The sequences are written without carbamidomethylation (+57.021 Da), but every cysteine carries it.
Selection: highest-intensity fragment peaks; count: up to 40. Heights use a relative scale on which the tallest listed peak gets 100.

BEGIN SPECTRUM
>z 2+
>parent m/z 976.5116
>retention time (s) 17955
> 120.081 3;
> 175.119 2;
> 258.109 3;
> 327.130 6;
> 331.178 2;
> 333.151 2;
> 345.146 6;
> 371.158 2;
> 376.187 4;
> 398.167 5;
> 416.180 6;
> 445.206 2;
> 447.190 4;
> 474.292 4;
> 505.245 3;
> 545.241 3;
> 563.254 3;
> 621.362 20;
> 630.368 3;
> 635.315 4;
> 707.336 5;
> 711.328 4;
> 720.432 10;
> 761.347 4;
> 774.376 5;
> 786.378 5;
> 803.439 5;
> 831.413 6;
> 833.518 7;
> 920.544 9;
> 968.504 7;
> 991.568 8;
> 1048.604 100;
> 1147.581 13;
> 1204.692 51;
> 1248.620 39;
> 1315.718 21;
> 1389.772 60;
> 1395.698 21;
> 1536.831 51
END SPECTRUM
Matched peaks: {"474.292": "y4+", "621.362": "y5+", "720.432": "y6+", "833.518": "y7+", "920.544": "y8+", "991.568": "y9+", "1048.604": "y10+", "1204.692": "y12+", "1389.772": "y14+", "1536.831": "y15+", "345.146": "b4+", "416.180": "b5+", "563.254": "b6+", "1315.718": "y13-NH3+", "327.130": "b4-H2O+", "398.167": "b5-H2O+", "545.241": "b6-H2O+", "258.109": "int AAD", "376.187": "int FDL", "120.081": "imm. F"}
Leading candidate: SAADAFGQGVGASLVFDLVK - very strong, 99%
Modified residues: none | Matched intensity: 73% | Bond coverage: 11 of 19 | Species: Toxoplasma gondii | Residues the ladder does not order: S1-D4, G7-Q8, G9-V10, D17-K20

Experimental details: The study covers Homo sapiens and Toxoplasma gondii RH. Proteins were subjected to digestion with trypsin. Recorded on Q Exactive HF.